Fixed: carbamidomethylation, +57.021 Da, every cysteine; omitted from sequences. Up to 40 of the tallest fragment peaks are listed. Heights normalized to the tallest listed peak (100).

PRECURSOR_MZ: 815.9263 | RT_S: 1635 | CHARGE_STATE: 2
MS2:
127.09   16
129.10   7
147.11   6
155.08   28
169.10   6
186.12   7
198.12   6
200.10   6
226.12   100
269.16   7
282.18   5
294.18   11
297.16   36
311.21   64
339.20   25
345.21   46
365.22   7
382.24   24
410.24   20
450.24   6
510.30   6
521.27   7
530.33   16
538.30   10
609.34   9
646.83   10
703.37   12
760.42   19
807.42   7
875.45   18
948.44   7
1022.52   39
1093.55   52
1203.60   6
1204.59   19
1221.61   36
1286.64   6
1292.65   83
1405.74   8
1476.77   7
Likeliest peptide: GPAIAQAFDTEGKPTK
Probability: 99%
PTMs: none
Chemical formula: C72H115N19O24
Mass error: +1.1 ppm
Share of listed intensity explained: 91%
Cleavages seen: 11 of 15
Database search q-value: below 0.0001
Protein: Glycine--tRNA ligase beta subunit (glyS, Q7MB99)
Residues: 74-89
Order taken from the database: G1-P2, T10-E11, G12-K13, P14-T15
Peaks accounted for:
- b(3), 226.12
- y(12), 1292.65
- a(4), 311.21
- y(10), 1093.55
- y(3), 345.21
- y(9), 1022.52
- y(11), 1221.61
- b(2), 155.08
- b(4), 339.20
- a(5), 382.24
- b(5), 410.24
- y(7), 760.42
- y(11)-NH3, 1204.59
- y(8), 875.45
- y(5), 530.33
- a(2), 127.09
- y(13)²⁺, 703.37
- y(12)²⁺, 646.83
- b(6), 538.30
- b(7), 609.34
- y(13), 1405.74
- y(14), 1476.77
- b(6)-NH3, 521.27
- p-NH3²⁺, 807.42
- int. GK, 186.12
- y(1)-H2O, 129.10
- y(1), 147.11
- a(6), 510.30
- y(11)-H2O, 1203.60
- int. PA, 169.10
- a(3), 198.12
- b(13), 1286.64
- int. AQ, 200.10
- int. PAI, 282.18

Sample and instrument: Species sampled: Photorhabdus laumondii. Cell pellets lysed in deoxycholate buffer, reduced with TCEP, alkylated with chloroacetamide, trypsin digested, desalted on C18 spin columns; nanoLC C18 30 min gradient on Q Exactive Plus, label-free quantification. Proteins were digested with trypsin.